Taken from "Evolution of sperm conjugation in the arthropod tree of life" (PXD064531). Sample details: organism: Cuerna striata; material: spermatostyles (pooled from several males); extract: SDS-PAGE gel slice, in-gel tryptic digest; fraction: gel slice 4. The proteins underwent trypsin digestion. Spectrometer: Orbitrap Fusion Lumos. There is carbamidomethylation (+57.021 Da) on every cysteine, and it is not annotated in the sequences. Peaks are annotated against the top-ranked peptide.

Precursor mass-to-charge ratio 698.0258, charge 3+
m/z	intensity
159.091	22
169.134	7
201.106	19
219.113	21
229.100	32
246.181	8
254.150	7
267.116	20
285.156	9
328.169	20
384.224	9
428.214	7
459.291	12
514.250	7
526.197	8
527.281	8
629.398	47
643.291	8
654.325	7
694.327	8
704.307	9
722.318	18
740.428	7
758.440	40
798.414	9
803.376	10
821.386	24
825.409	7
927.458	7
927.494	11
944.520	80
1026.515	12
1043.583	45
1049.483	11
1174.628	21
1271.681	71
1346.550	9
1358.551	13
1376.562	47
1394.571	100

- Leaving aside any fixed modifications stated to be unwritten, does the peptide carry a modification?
  No modifications to list.

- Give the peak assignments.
  y2+ +VK: 246.181
y4+ +NV: 459.291
y6+ +GL: 629.398
y7+ +E: 758.440
y8+ +W: 944.520
y9+ +V: 1043.583
y10+ +M: 1174.628
y11+ +P: 1271.681
b5+: 526.197
b7+ +PV: 722.318
b8+ +V: 821.386
b10+ +PM: 1049.483
y7-H2O+: 740.428
y8-NH3+: 927.494
b7-H2O+: 704.307
b8-H2O+: 803.376
a2+: 267.116
a7+: 694.327
int(PM-CO): 201.106
int(PM): 229.100
int(GPV): 254.150
int(GLN): 285.156
int(VPM): 328.169
int(GLNV): 384.224
int(PMVW): 514.250
int(PMVWE): 643.291
Imm-W: 159.091

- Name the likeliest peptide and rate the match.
  #1 YMSSGPVVPMVWEGLNVVK (0.99)

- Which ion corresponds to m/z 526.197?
  The peak at m/z 526.197 is b5+: the first 5 residues (YMSSG), charge 1+.